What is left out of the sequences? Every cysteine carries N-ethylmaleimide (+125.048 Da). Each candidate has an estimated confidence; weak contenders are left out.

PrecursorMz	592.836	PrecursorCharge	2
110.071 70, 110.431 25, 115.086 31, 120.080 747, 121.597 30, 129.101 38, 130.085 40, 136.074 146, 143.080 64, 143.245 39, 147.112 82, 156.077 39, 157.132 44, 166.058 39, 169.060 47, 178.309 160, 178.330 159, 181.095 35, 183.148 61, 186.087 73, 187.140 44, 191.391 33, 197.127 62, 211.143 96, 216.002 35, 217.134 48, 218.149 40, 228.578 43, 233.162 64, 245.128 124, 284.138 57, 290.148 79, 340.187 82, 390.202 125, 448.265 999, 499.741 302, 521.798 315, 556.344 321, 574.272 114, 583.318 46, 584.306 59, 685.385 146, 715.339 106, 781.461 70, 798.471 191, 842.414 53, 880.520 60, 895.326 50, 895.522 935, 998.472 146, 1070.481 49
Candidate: AAFPLEPQLAK, confident, 99%
Modified residues: none
Calculated monoisotopic mass: 1183.6601 Da
Explained intensity: 65%
Cleavages seen: 7 of 10
Observed mass: 1183.657 Da
Peak identities:
  115.086 a2+
  120.080 immonium F
  129.101 y1-H2O+
  130.085 y1-NH3+
  143.080 b2+
  147.112 y1+
  183.148 int. PL-CO
  211.143 int. PL
  217.134 int. FP-CO
  218.149 y2+
  245.128 int. FP
  290.148 b3+
  340.187 int. PLE
  448.265 y8++
  521.798 y9++
  556.344 y5+
  685.385 y6+
  798.471 y7+
  895.522 y8+

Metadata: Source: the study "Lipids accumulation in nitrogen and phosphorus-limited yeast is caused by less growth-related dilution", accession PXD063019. Species listed for the study: Yarrowia lipolytica and Rhodotorula toruloides. Sample details: strain: IFO0880; material: cells; method: label-free data-dependent acquisition, Orbitrap Fusion Lumos. Proteolysis was carried out with trypsin. Fragmentation mode: HCD.